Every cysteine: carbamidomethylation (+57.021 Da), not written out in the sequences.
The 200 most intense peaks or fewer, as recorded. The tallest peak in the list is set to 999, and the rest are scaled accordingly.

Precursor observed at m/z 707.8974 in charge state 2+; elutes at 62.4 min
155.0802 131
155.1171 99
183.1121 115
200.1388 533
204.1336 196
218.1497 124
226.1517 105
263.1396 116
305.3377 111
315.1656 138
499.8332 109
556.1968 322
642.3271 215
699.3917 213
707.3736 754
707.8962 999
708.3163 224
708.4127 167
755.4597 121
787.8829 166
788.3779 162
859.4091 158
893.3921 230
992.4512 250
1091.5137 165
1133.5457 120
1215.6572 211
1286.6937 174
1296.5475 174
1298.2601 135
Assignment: KAESLLLQAQEGK (90%)
Modified residues: none
Molecular formula: C61H107N17O21
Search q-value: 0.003
Protein: PspA/IM30 family protein (aq_1345, O67361)
Location: 75-87
Order not shown by the fragments: E3-L7, Q8-E11, G12-K13
Marked peaks:
* 204.1336 = y2
* 1215.6572 = y11
* 1286.6937 = y12
* 200.1388 = b2
* 755.4597 = b7
* 315.1656 = y3-18
* 183.1121 = b2-17
* 699.3917 = prec-17^2
* 707.8962 = prec^2

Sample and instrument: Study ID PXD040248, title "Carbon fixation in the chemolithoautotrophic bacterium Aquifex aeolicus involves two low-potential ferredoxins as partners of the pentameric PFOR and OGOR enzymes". Material from Aquifex aeolicus was analysed. Conditions of this sample: strain: VF5; material: cells; medium: SME mineral medium with thiosulfate under H2/CO2; time: late exponential phase; extract: total protein extract (5% SDS), S-Trap digestion. Enzyme used for proteolysis: trypsin. Setup: Q Exactive, HCD.